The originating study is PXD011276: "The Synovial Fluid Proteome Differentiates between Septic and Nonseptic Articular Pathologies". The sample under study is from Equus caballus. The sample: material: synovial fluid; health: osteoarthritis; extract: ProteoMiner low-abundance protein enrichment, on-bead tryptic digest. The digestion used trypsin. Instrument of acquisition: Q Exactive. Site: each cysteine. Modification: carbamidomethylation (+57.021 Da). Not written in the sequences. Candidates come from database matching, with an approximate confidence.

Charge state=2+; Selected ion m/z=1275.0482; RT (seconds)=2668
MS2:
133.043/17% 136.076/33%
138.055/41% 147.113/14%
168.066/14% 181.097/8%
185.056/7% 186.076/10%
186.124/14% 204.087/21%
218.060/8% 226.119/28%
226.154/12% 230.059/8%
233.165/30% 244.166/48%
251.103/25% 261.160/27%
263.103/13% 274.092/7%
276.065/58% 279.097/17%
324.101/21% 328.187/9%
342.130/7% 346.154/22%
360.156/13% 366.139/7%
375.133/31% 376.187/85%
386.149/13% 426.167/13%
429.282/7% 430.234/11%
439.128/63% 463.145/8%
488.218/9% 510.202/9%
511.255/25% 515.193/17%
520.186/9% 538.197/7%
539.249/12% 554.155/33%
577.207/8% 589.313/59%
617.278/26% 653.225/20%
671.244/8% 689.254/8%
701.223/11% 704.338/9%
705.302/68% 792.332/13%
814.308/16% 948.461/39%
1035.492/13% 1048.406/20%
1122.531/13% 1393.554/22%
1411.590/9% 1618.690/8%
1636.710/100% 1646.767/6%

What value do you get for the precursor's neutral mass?
From (m/z − 1.00728) × 2 we get 2548.082 Da.

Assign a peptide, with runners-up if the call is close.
{"LFDYCDVPQCESSPFDCGKPK": "99%"}

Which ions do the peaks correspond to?
| m/z | ion |
|---|---|
| 1636.71 | y14 |
| 376.19 | b3 |
| 705.30 | int(PFDCGK) |
| 439.13 | int(DYC) |
| 589.31 | y5 |
| 276.07 | int(CD) |
| 244.17 | y2 |
| 948.46 | y8 |
| 136.08 | Imm-Y |
| 554.16 | int(DYCD) |
| 375.13 | int(CDV) |
| 233.17 | a2 |
| 226.12 | int(PQ) |
| 261.16 | b2 |
| 617.28 | y11-H2O++ |
| 511.26 | a4 |
| 251.10 | int(DY-CO) |
| 346.15 | int(CGK) |
| 324.10 | int(YC) |
| 279.10 | int(DY) |
| 133.04 | Imm-C(cam) |
| 515.19 | int(PQCE) |
| 814.31 | b6 |
| 186.12 | int(GK) |
| 147.11 | y1 |
| 386.15 | int(PQC) |
| 360.16 | int(PFD) |
| 1035.49 | y9 |
| 426.17 | int(FDY) |
| 1122.53 | y10 |
| 263.10 | int(FD) |
| 539.25 | b4 |
| 226.15 | y2-H2O |
| 1411.59 | y12 |
| 704.34 | y6 |
| 520.19 | int(PFDC) |
| 689.25 | int(PQCESS) |
| 1618.69 | y14-H2O |
| 577.21 | int(PFDCG) |
| 218.06 | int(CG) |
| 429.28 | y4 |
| 538.20 | int(YCDV) |

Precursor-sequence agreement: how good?
Theoretical m/z = 1275.0427, thus error = +4.3 ppm.